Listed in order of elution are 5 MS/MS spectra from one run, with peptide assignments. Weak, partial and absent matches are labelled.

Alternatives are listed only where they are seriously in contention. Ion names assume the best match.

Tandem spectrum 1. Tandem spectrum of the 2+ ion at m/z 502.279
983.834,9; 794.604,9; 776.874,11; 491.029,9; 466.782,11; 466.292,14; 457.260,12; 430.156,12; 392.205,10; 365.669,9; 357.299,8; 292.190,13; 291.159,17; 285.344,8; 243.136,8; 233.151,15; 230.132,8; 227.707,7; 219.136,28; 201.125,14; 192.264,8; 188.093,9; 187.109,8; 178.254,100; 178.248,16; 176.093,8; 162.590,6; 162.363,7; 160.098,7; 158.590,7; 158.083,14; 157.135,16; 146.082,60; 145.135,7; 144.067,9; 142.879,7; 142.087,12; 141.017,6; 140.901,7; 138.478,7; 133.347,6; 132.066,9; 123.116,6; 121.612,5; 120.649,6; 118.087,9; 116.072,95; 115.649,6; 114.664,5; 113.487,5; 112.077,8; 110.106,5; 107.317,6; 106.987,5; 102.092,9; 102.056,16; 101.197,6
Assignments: none made
Best hit: unassigned

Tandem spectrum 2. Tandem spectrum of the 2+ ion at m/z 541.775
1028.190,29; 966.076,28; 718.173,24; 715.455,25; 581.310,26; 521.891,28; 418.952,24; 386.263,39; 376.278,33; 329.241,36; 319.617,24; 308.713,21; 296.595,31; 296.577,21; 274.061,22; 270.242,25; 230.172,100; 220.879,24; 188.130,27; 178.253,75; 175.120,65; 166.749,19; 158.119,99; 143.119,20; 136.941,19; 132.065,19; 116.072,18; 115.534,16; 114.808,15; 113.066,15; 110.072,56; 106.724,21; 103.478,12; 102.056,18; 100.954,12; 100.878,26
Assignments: none made
Best hit: unknown

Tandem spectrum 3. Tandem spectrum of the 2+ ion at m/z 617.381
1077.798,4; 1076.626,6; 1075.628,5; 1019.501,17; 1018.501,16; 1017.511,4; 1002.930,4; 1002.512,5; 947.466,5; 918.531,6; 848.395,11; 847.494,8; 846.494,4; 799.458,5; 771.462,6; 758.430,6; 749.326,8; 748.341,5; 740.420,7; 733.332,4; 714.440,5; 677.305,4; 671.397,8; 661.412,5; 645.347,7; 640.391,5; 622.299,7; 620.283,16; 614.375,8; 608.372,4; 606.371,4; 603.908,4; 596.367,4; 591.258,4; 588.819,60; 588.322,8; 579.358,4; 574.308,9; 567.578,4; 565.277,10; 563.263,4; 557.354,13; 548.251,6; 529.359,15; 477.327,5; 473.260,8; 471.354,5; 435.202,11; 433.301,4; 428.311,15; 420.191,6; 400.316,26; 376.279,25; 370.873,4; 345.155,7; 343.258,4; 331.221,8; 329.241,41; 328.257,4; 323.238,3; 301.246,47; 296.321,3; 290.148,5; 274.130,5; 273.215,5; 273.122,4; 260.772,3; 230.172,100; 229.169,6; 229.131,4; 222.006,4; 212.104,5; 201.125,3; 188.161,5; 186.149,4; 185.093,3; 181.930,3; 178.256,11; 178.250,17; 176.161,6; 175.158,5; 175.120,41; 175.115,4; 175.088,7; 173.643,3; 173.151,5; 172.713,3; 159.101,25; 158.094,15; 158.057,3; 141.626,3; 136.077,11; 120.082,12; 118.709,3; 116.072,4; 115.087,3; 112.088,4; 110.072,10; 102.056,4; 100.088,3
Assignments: none made
Best hit: no peptide assigned

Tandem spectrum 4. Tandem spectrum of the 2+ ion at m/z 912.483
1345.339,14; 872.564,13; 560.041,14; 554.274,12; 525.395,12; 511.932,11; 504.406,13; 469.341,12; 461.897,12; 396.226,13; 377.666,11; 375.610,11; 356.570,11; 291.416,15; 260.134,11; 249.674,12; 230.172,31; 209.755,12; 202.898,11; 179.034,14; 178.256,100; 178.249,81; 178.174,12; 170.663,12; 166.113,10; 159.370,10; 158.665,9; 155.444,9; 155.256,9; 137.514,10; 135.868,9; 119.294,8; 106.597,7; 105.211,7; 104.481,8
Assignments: none made
Best hit: unknown

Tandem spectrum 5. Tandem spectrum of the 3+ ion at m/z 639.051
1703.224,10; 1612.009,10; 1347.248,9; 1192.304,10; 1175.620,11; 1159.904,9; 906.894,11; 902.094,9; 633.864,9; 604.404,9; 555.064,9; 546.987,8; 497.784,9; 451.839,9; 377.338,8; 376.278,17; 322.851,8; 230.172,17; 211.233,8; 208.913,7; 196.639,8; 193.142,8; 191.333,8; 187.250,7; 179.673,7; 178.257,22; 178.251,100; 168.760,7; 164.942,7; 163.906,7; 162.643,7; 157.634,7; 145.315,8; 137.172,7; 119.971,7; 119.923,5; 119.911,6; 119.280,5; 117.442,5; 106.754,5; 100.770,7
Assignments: none made
Best hit: no reliable match

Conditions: This sample is of Desulfitobacterium hafniense DCB-2 origin. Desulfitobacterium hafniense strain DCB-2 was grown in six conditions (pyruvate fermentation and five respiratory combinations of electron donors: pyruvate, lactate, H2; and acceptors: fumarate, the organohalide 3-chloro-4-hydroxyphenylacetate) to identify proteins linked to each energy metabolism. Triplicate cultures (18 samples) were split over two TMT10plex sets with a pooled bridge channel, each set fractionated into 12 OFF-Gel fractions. Recorded for this sample: strain: DCB-2; material: cells; extract: OFF-Gel peptide fraction; fraction: 02. Protease: trypsin. MS/MS on Orbitrap Fusion Lumos, fragmentation by HCD.